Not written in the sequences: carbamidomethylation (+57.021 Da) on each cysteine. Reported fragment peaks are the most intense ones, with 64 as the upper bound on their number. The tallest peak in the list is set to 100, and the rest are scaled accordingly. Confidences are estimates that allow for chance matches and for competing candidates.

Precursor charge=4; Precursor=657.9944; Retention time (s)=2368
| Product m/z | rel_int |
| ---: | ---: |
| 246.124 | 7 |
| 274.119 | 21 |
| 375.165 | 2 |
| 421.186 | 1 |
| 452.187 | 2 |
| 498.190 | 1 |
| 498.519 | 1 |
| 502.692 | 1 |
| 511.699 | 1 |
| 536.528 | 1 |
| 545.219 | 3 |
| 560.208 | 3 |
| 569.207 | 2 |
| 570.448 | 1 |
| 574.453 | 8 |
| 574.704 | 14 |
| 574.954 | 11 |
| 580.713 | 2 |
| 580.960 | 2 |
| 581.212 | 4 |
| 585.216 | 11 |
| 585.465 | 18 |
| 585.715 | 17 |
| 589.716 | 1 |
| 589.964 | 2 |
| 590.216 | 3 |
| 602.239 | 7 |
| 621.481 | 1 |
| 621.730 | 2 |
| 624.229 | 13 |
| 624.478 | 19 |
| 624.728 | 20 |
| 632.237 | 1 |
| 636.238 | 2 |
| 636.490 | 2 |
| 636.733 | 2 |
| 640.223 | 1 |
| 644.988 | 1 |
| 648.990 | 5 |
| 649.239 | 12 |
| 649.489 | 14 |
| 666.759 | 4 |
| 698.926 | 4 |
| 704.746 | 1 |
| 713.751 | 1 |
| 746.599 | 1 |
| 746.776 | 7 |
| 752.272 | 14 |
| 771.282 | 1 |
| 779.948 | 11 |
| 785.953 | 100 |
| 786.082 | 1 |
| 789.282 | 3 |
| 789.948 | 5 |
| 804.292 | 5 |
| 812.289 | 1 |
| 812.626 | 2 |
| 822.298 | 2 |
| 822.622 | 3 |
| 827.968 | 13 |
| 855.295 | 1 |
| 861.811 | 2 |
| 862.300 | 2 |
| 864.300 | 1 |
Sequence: SWTCDKEDDCENGEDETHCNK (confidence 99%)
PTMs: only the fixed ones
Elemental formula: C101H149N31O46S3
Backbone bonds with an ion: 12 of 20
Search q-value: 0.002
Protein match: Prolow-density lipoprotein receptor-related protein 1 (Lrp1, Q91ZX7)
Organism: Mus musculus
Observed mass: 2627.948 Da
Termini: one end was not made by the enzyme
Stretches of unproven order: D5-E7, G13-E14, D15-H18, C19-K21
Annotated peaks: a2 (246.124), b2 (274.119), b3 (375.165), y3 (421.186), y7++ (452.187), y12+++ (498.190), b8-H2O++ (502.692), b8++ (511.699), y13+++ (536.528), y9++ (545.219), b9-H2O++ (560.208), b9++ (569.207), y19++++ (589.716), y19++++ isotope (589.964), y19++++ 2nd isotope (590.216), y10++ (602.239), y20++++ (636.238), y20++++ isotope (636.490), b10-H2O++ (640.223), y11++ (666.759), y17+++ (698.926), b11-H2O++ (704.746), b11++ (713.751), y12++ (746.776), y18+++ (752.272), y19+++ (785.953), y13++ (804.292), b14-NH3++ (855.295), y14++ (861.811)

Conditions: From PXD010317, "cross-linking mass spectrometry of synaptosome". The sample under study is from Mus musculus. The proteins were cleaved with trypsin. Spectra were acquired by CID fragmentation; the instrument was LTQ Orbitrap Elite.